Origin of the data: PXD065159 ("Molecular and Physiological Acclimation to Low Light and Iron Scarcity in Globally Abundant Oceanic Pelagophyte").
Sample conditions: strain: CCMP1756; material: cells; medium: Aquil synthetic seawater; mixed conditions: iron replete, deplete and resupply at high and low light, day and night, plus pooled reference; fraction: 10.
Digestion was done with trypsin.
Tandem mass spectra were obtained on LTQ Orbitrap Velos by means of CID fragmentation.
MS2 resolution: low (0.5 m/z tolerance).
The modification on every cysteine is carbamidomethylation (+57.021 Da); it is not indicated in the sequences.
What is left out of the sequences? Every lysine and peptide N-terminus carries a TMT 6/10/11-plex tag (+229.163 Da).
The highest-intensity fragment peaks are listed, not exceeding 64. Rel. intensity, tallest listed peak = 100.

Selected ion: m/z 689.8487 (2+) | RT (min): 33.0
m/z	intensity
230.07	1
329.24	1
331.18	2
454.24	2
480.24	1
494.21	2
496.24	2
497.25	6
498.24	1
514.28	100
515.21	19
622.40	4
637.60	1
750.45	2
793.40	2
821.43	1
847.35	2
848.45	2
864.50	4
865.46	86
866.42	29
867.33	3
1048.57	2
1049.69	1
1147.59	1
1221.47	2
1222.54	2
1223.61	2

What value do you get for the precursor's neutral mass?
1377.683 Da [(m/z − 1.00728) × 2].

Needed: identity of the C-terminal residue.
R, arginine.

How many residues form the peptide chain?
10 residues long.

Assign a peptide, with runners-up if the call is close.
TYQQDPANGR
Estimated probability: 99%

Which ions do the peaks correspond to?
y5 514.28; b2 494.21; b3 622.40; b4 750.45; b5 865.46; b8 1147.59; y5-H2O 496.24; y5-NH3 497.25; b5-NH3 848.45; y5-NH3 13C 498.24; y5 13C 515.21; b5 13C 866.42

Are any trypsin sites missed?
No.

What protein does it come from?
Delta-aminolevulinic acid dehydratase (PECAL_6P12020, A0A8J2X3H6), residues 279 to 288.